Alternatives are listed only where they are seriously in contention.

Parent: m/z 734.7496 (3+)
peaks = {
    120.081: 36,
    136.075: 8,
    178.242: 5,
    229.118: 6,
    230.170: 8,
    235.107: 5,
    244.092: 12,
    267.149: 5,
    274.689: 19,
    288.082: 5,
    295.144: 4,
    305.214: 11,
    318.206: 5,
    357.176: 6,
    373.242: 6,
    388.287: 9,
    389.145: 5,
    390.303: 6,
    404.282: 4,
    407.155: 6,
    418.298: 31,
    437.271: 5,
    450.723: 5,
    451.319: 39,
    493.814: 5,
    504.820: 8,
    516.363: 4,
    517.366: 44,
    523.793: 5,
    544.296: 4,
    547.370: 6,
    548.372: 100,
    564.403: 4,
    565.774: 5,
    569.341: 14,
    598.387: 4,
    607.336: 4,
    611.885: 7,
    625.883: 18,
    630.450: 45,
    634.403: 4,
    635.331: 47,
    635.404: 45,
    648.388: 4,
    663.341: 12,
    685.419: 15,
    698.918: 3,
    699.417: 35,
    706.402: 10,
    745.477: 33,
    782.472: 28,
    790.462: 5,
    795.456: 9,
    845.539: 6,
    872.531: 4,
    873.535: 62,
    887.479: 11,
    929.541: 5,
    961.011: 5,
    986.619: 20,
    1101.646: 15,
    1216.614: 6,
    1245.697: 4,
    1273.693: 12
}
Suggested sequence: (+304.21)-LVIDQIDN(+0.98)GFFSPK(+304.21), 95%
PTMs: a TMTpro tag on the N-terminus, deamidation on N8 and a TMTpro tag on K14
Elemental formula: C90[13C]14H162N18[15N]4O29
Mass error: +1.8 ppm
Share of listed intensity explained: 66%
Bonds covered: 12 of 13
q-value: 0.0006
Protein: Glycogen phosphorylase, liver form (PYGL, P06737)
Taxon: Homo sapiens
Stretches of unproven order: N8-G9
Peak identities: 120.081 is immonium F, 229.118 is int(ID), 235.107 is int(FS), 244.092 is int(DQ), 267.149 is int(FF-CO), 274.689 is y2++, 288.082 is int(DN(+0.98)G), 295.144 is int(FF), 305.214 is cleaved tag, 318.206 is y3++, 357.176 is int(IDQ), 390.303 is a1, 418.298 is b1, 451.319 is y1, 517.366 is b2, 548.372 is y2, 630.450 is b3, 635.404 is y3, 745.477 is b4, 782.472 is y4, 845.539 is a5, 873.535 is b5, 929.541 is y5, 986.619 is b6, 1101.646 is b7, 1216.614 is y8, 1245.697 is a9, 1273.693 is b9

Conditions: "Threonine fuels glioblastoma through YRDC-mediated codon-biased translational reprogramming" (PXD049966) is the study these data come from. Sample source (organism): Homo sapiens. Conditions of this sample: strain: GSC456; material: glioblastoma stem cells; health: glioblastoma; fraction: 04. Protein digestion was performed with trypsin. Fragmentation by HCD; spectra measured on Orbitrap Fusion Lumos.